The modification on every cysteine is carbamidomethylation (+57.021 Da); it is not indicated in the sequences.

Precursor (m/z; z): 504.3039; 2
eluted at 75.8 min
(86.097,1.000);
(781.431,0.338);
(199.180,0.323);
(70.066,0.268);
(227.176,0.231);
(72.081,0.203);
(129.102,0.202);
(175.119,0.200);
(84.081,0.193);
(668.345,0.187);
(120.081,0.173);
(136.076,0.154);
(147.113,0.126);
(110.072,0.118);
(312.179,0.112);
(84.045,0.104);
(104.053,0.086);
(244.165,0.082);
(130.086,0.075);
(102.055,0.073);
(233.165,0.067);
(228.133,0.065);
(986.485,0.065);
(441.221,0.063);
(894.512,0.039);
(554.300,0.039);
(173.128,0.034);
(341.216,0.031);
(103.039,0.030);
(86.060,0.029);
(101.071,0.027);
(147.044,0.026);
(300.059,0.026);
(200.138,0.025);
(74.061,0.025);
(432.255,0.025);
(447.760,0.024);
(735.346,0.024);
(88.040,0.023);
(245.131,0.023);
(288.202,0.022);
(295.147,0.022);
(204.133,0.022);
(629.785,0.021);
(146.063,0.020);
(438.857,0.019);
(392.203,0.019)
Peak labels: 175.119 (y(1)), 312.179 (y(2)), 441.221 (y(3)), 554.300 (y(4)), 668.345 (y(5)), 781.431 (y(6)), 894.512 (y(7)), 447.760 (y(7)(2+)), 227.176 (b(2)), 295.147 (y(2)-NH3), 199.180 (a(2)), 200.138 (int(LN-CO)), 228.133 (int(LN)), 341.216 (int(LLN)), 84.045 (immonium E-H2O), 86.097 (immonium L/I), 102.055 (immonium E), 110.072 (immonium H)
Best match: ILLNIEHR
Est. probability: 0.99
Mods: none
Chemical formula: C45H78N14O12
Calculated mass: 1006.5924 Da
Protein: Serine/threonine-protein kinase mTOR (Mtor, Q9JLN9)
Position in protein: 2259-2266
Measured neutral mass: 1006.593 Da
Order not shown by the fragments: none

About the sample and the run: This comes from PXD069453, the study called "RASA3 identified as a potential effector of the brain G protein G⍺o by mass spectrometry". Material from Mus musculus was analysed. Recorded for this sample: material: whole brain lysate immunoprecipitate; treatment: anti-Gαo IP, GTPγS; dose: 100 µM nucleotide; extract: gel plug in-gel tryptic digest. The protease used was trypsin. MS used: Q Exactive Plus.